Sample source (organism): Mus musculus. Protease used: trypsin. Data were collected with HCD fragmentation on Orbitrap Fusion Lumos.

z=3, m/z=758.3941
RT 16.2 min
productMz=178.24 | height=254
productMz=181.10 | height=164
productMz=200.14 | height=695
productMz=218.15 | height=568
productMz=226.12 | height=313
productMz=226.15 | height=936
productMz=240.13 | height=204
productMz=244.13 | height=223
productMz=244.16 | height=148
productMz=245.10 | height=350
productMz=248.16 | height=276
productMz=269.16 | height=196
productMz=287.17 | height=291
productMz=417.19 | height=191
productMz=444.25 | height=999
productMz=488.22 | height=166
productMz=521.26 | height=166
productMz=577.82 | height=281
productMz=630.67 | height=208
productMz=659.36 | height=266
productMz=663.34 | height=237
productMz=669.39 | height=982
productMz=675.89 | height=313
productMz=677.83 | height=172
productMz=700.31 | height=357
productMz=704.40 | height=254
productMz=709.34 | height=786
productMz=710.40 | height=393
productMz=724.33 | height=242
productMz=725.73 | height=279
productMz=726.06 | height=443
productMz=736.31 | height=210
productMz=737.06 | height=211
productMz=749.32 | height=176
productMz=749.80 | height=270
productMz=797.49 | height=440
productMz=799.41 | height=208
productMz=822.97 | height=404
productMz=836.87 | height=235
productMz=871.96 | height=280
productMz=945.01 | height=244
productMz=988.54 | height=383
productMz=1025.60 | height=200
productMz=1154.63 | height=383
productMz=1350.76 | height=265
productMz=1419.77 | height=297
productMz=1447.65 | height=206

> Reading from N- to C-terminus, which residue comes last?
Lysine, written K.

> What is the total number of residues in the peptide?
Its length is 20 residues.

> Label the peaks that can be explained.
{"b2+": 200.14, "y2+": 218.15, "PK internal": 226.15, "PM(ox) internal": 245.10, "b3-H2O+": 269.16, "b3+": 287.17, "y4+": 444.25, "y10++": 577.82, "y6+": 669.39, "y12++": 675.89, "y13-H3PO4++": 710.40, "prec-H3PO4+++": 725.73, "prec-H3PO4+++ isotope": 726.06, "prec-CH4SO+++": 737.06, "y7+": 797.49, "y15-H3PO4++": 822.97, "y15++": 871.96, "y17-H3PO4++": 945.01, "y18-H3PO4++": 988.54, "y9+": 1025.60, "y10+": 1154.63, "y12+": 1350.76, "y13-H3PO4+": 1419.77}

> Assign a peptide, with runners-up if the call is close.
AKSPM(ox)PKS(ph)PVEEVKPKPEAK (99%)

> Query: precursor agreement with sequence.
theoretical_mz=758.3919; error=+2.9 ppm.